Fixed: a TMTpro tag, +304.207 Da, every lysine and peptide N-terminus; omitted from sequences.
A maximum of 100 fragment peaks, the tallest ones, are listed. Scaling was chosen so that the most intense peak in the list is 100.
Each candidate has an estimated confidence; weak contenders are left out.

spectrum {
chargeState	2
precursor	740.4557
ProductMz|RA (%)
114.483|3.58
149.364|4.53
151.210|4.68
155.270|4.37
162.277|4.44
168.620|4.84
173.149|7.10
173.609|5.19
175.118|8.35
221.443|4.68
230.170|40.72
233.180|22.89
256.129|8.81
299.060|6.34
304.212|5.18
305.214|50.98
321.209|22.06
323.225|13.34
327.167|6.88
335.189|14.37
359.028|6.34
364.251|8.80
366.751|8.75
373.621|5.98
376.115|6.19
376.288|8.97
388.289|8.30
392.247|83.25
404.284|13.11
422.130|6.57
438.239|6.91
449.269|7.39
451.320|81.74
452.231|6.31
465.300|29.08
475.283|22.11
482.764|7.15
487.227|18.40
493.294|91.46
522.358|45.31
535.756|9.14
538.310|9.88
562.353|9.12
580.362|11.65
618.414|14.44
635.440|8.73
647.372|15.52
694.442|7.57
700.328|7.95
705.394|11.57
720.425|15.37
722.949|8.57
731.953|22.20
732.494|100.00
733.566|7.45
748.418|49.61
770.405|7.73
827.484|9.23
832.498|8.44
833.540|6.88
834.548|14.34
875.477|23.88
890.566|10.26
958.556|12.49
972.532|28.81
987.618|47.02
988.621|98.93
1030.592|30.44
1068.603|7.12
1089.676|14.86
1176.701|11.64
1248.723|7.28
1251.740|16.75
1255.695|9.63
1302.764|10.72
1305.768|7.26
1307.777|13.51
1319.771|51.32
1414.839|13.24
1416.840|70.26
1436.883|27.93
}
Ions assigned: 256.13 (int(TPG)) | 305.21 (tag ion) | 364.25 (a1) | 366.75 (y4^2) | 392.25 (b1) | 451.32 (y1) | 465.30 (a2) | 475.28 (b2-18) | 493.29 (b2) | 522.36 (y2) | 562.35 (a3) | 618.41 (y3-17) | 635.44 (y3) | 647.37 (b4) | 720.43 (a5) | 732.49 (y4) | 748.42 (b5) | 833.54 (y5) | 890.57 (y6) | 958.56 (b7) | 987.62 (y7)
Assignment: STPGTPLAK (99%)
PTMs: only the fixed ones; Chemical formula: C54[13C]14H116N12[15N]4O19; Calculated monoisotopic mass: 1478.8954 Da; Error: +1.0 ppm; Share of listed intensity explained: 45%; Bond coverage: 8 of 8; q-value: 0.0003

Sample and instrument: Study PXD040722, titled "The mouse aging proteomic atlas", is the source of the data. Origin (species): Mus musculus. The sample: strain: C57BL/6J; genotype: wild type; mixed in run: ages 6, 15, 24 and 30 months. The digestion used trypsin. The measurements were made on Orbitrap Fusion Lumos.